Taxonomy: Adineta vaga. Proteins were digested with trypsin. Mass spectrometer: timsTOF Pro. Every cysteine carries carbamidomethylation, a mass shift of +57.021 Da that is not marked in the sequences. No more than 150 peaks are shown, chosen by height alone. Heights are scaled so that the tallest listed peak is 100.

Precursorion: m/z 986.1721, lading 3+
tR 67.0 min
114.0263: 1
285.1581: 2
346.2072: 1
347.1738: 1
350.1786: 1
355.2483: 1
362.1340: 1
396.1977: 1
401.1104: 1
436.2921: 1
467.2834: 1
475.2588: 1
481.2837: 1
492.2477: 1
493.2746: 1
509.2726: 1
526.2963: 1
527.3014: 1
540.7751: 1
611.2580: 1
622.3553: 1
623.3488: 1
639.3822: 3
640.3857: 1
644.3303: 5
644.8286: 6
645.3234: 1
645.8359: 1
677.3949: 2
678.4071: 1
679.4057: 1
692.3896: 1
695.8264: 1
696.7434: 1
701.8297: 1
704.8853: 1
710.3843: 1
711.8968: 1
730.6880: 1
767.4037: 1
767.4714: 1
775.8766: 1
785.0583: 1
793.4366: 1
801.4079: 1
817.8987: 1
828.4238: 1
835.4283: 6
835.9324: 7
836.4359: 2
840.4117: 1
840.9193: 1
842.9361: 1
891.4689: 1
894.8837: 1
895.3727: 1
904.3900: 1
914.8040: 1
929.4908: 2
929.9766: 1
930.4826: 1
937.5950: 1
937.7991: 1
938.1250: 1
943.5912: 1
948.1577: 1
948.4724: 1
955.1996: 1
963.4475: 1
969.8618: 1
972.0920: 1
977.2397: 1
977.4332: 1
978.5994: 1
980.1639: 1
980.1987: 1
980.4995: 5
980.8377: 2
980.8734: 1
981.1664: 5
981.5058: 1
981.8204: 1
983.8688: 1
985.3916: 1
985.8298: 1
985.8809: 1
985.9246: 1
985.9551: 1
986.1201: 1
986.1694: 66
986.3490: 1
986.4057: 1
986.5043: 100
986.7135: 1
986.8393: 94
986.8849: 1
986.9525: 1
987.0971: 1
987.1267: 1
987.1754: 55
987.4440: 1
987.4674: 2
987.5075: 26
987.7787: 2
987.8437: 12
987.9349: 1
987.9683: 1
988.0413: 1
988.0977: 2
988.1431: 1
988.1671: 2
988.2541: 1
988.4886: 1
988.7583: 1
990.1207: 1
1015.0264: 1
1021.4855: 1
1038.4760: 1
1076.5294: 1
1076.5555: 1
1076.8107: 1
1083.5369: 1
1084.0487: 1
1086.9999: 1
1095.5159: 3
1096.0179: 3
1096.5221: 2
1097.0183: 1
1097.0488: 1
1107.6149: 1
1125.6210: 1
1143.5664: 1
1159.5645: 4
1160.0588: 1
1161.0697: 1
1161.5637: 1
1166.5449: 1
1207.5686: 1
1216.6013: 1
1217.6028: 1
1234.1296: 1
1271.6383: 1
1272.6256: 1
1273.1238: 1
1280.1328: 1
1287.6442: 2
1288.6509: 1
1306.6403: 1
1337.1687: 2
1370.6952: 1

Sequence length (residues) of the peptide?
Length: 26 residues.

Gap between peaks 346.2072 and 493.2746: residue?
Delta = 147.0674; match: phenylalanine (F) (residue mass 147.0684).

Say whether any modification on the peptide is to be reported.
No.

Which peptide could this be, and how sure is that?
NGLLQIKPNEGDKFDPNFHDALFQAK (99%)

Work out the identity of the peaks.
  346.2072 y(3)
  493.2746 y(4)
  677.3949 y(6)
  929.4908 y(8)
  1076.5555 y(9)
  1287.6442 y(11)
  644.3303 y(11)++
  701.8297 y(12)++
  1095.5159 y(19)++
  1159.5645 y(20)++
  1280.1328 y(22)++
  948.1577 y(25)+++
  285.1581 b(3)
  526.2963 b(5)
  639.3822 b(6)
  767.4714 b(7)
  1107.6149 b(10)
  835.4283 b(15)++
  1038.4760 y(18)-NH3++
  1086.9999 y(19)-NH3++
  1271.6383 y(22)-NH3++
  509.2726 b(5)-NH3
  622.3553 b(6)-NH3
  481.2837 b(9)-NH3++
  980.1639 prec-H2O+++
  980.4995 prec-NH3+++
  986.1694 prec+++
  347.1738 internal-FQA
  611.2580 internal-PNFHD
  527.3014 b(5) iso1
  640.3857 b(6) iso1
  644.8286 y(11)++ iso1
  835.9324 b(15)++ iso1
  836.4359 b(15)++ iso2
  980.8377 prec-NH3+++ iso1
  981.1664 prec-NH3+++ iso2
  981.5058 prec-NH3+++ iso3
  986.5043 prec+++ iso1
  986.8393 prec+++ iso2
  1096.0179 y(19)++ iso1
  1096.5221 y(19)++ iso2
  1097.0183 y(19)++ iso3
  1160.0588 y(20)++ iso1
  1288.6509 y(11) iso1